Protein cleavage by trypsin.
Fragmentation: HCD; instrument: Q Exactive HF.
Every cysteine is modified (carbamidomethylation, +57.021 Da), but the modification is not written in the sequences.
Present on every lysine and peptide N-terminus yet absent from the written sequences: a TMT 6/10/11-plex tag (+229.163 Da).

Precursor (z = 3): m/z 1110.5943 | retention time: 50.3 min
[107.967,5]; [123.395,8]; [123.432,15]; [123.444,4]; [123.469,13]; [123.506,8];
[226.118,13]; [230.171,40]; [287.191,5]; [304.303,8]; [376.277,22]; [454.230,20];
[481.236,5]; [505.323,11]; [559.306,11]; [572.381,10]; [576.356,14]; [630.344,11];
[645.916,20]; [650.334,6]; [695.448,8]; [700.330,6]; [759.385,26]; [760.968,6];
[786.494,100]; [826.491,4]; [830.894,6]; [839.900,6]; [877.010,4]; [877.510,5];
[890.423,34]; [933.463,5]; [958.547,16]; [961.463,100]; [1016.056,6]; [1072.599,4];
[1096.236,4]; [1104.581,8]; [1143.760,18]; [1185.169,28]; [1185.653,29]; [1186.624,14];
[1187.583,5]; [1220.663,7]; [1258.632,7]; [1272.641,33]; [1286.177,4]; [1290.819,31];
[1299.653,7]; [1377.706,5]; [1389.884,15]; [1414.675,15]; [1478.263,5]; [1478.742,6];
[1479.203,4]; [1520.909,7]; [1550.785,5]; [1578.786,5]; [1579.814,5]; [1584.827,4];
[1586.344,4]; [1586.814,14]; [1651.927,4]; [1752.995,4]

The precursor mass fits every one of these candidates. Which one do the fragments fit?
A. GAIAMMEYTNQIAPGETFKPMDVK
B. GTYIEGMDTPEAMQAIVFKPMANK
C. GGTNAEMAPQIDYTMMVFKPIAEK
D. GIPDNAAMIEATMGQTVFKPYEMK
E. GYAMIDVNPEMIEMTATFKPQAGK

C - GGTNAEMAPQIDYTMMVFKPIAEK.

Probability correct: 0.99
Peak identities:
ion	m/z
internal-PQ	226.118
whole tag	230.171
b1	287.191
y1	376.277
internal-PQID	454.230
y2	505.323
b4	559.306
y6 2+	572.381
y3	576.356
b5	630.344
y7 2+	645.916
y8 2+	695.448
b6	759.385
y9 2+	760.968
y5	786.494
y10 2+	826.491
y11 2+	877.010
y11 2+ isotope	877.510
b7	890.423
a8	933.463
y12 2+	958.547
b8	961.463
y13 2+	1016.056
y14 2+	1072.599
prec-H2O 3+	1104.581
y6	1143.760
y16 2+	1185.169
y17 2+	1220.663
b19 2+	1272.641
y18 2+	1286.177
y7	1290.819
b11	1299.653
b21 2+	1377.706
y8	1389.884
b12	1414.675
y9	1520.909
y11	1752.995